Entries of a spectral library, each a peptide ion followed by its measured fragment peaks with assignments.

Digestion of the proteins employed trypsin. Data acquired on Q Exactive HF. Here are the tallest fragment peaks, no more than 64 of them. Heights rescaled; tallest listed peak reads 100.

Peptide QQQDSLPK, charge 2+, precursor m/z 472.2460
70.066 : 32 [imm(P)]
72.081 : 32
72.086 : 2
84.045 : 19 [imm(Q-NH3)]
84.081 : 19 [imm(K-NH3)]
86.097 : 21 [imm(L/I)]
87.056 : 2
101.071 : 17 [a(1)]
101.108 : 5 [imm(K)]
102.056 : 2
110.072 : 9
129.066 : 20
129.102 : 44 [y(1)-H2O]
129.113 : 2
130.086 : 9 [y(1)-NH3]
136.075 : 2
146.093 : 8
147.113 : 22 [y(1)]
157.096 : 2
169.134 : 2
175.119 : 5
195.076 : 2
212.103 : 10
223.071 : 5
226.155 : 15 [y(2)-H2O]
237.136 : 7
239.114 : 6 [b(2)-H2O]
240.097 : 25 [b(2)-NH3]
244.093 : 3 [int QD]
244.166 : 100 [y(2)]
257.125 : 6 [b(2)]
313.112 : 2
335.181 : 2 [y(6)-H2O^2+]
341.220 : 11
351.130 : 6
357.251 : 5 [y(3)]
368.157 : 8 [b(3)-NH3]
399.213 : 2 [y(7)-H2O^2+]
401.212 : 2
426.196 : 2
444.280 : 10 [y(4)]
450.735 : 2
459.745 : 5
463.240 : 43 [prec-H2O^2+]
469.315 : 2
482.198 : 9 [b(4)-H2O]
508.251 : 2
518.149 : 3
535.176 : 5
551.221 : 5
552.210 : 2
553.191 : 2
556.329 : 2
559.306 : 14 [y(5)]
569.231 : 8 [b(5)-H2O]
570.225 : 5 [b(5)-NH3]
654.322 : 2
658.366 : 7
664.307 : 8
669.358 : 2 [y(6)-H2O]
670.342 : 9 [y(6)-NH3]
671.356 : 2
682.316 : 8 [b(6)-H2O]
687.363 : 12 [y(6)]
Reliability: confident, 99%

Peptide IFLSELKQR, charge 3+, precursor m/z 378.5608
82.438 : 1
84.045 : 2 [imm(E-H2O)]
84.081 : 6 [imm(K-NH3)]
86.097 : 100 [imm(L/I)]
102.055 : 4 [imm(E)]
110.072 : 1
120.081 : 45 [imm(F)]
129.102 : 10
130.086 : 2
136.075 : 7
143.118 : 4
147.112 : 5
149.023 : 2
171.114 : 2
173.129 : 5 [int LS-CO]
175.119 : 13 [y(1)]
185.165 : 13
189.087 : 2 [int SE-CO]
201.123 : 5 [int LS]
213.159 : 2
217.083 : 2 [int SE]
228.134 : 1
229.117 : 1
233.165 : 37 [a(2)]
235.107 : 1
261.159 : 8 [b(2)]
265.960 : 2
272.682 : 1 [y(4)^2+]
288.202 : 4
303.213 : 3
310.174 : 4
312.154 : 1
328.196 : 1 [y(5)-H2O^2+]
337.203 : 2 [y(5)^2+]
380.718 : 18 [y(6)^2+]
387.270 : 1
416.261 : 1
428.253 : 2 [y(7)-H2O^2+]
431.270 : 5 [y(3)]
432.267 : 1
437.261 : 15 [y(7)^2+]
510.795 : 10 [y(8)^2+]
543.318 : 1
544.278 : 9
544.349 : 9
587.365 : 2
657.360 : 4
673.395 : 9 [y(5)]
743.402 : 1 [y(6)-NH3]
760.429 : 41 [y(6)]
1065.820 : 1
Reliability: confident, 99%

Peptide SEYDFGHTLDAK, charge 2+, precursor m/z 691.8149
102.055 : 10 [imm(E)]
110.071 : 3 [imm(H)]
129.102 : 39 [y(1)-H2O]
130.086 : 11 [y(1)-NH3]
136.064 : 3
136.076 : 100 [imm(Y)]
147.113 : 30 [y(1)]
157.061 : 12
157.133 : 85
175.071 : 10
185.128 : 46
200.139 : 8 [y(2)-H2O]
201.124 : 4 [y(2)-NH3]
203.066 : 16
204.134 : 22
215.139 : 7 [int TL]
216.098 : 7
218.150 : 63 [y(2)]
241.081 : 8
244.094 : 14
259.092 : 11
265.118 : 10 [int EY-CO]
293.112 : 25 [int EY]
314.169 : 10
315.166 : 10 [y(3)-H2O]
333.177 : 24 [y(3)]
366.129 : 25
373.137 : 14
444.730 : 9 [y(8)^2+]
446.260 : 24 [y(4)]
477.161 : 4 [b(4)-H2O]
495.174 : 13 [b(4)]
500.248 : 4
524.243 : 9
547.311 : 16 [y(5)]
575.308 : 13
590.782 : 9
591.284 : 10
671.308 : 8
682.805 : 4 [prec-H2O^2+]
684.370 : 13 [y(6)]
738.365 : 10
741.389 : 35 [y(7)]
742.377 : 10
800.375 : 7
825.375 : 6
836.318 : 4 [b(7)]
852.413 : 8
888.458 : 43 [y(8)]
895.410 : 4
896.418 : 13
939.444 : 27
963.428 : 6
999.481 : 7
1017.495 : 19
1050.467 : 6 [b(9)]
1068.488 : 18
1138.541 : 4
1147.468 : 3 [b(10)-H2O]
1165.469 : 15 [b(10)]
1166.489 : 6
1179.515 : 4
1180.534 : 9
1197.527 : 22
Reliability: confident, 99%